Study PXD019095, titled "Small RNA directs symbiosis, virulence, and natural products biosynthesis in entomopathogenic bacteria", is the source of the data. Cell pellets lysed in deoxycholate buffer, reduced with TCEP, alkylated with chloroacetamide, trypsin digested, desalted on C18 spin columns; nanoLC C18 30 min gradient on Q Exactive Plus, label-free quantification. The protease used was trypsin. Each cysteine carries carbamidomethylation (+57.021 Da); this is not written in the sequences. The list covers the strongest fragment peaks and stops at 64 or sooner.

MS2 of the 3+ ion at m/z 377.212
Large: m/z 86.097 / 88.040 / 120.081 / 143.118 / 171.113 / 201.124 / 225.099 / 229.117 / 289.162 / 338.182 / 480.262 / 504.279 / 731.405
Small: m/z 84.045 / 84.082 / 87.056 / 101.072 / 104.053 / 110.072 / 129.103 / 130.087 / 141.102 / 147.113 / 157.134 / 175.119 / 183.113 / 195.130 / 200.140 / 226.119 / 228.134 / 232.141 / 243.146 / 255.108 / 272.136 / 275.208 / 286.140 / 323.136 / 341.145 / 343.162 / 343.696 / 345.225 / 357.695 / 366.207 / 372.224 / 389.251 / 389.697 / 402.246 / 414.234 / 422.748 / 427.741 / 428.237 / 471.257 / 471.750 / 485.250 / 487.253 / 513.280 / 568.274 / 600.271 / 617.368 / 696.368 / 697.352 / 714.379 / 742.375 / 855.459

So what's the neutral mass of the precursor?
The m/z less the proton mass (1.00728), all multiplied by 3, is 1128.614 Da.

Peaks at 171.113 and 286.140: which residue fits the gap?
Spacing 115.027 -> aspartate (D), residue mass 115.027.

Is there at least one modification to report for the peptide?
No, there is none to report.

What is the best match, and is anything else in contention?
GIDLNLDNKK
Confidence: 99%

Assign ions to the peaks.
y(1)	147.113
y(2)	275.208
y(3)	389.251
y(3) 2+	195.130
y(4)	504.279
y(5)	617.368
y(6)	731.405
y(6) 2+	366.207
y(7) 2+	422.748
y(8) 2+	480.262
b(2)	171.113
b(3)	286.140
y(1)-H2O	129.103
y(1)-NH3	130.087
y(3)-NH3	372.224
y(4)-NH3	487.253
y(6)-NH3	714.379
y(6)-NH3 2+	357.695
y(7)-NH3 2+	414.234
y(8)-H2O 2+	471.257
y(8)-NH3 2+	471.750
a(2)	143.118
int. LN-CO	200.140
int. ID-CO	201.124
int. LN	228.134
int. ID	229.117
int. NK	243.146
int. DLN	343.162
imm K-NH3	84.082
imm L/I	86.097
imm N	87.056
imm D	88.040